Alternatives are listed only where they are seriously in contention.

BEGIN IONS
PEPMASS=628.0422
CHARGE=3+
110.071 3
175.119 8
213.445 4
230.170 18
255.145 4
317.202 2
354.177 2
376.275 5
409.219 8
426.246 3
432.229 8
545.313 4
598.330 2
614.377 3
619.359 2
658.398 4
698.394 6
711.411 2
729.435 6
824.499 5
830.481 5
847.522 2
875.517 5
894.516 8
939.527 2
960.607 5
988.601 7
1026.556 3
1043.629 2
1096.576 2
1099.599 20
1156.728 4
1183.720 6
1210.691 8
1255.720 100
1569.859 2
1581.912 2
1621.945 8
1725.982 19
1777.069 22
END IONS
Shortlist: {"[TMT6plex]-AC[Carbamidomethyl]GK[TMT6plex]IPVPQQVAR": "90%"}
Molecular formula: C77[13C]8H146N22[15N]2O21S
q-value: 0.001
Source protein: Leucine--tRNA ligase, mitochondrial (LARS2, Q15031)
Protein's organism: Homo sapiens
Ions assigned: 175.119 -> y1, 230.170 -> cleaved tag, 698.394 -> y6, 847.522 -> a4, 875.517 -> b4, 894.516 -> y8, 960.607 -> a5, 988.601 -> b5, 1581.912 -> y12

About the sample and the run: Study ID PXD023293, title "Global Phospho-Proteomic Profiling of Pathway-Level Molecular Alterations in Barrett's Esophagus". Sample origin: Homo sapiens. Sample details: material: esophageal biopsy; multiplexed: Barrett's esophagus, paired adjacent normal and non-Barrett's control biopsies. Protease: trypsin. Instrument = Q Exactive HF-X. Multiply charged fragments may be listed at their singly charged m/z, since the data were charge-deconvoluted.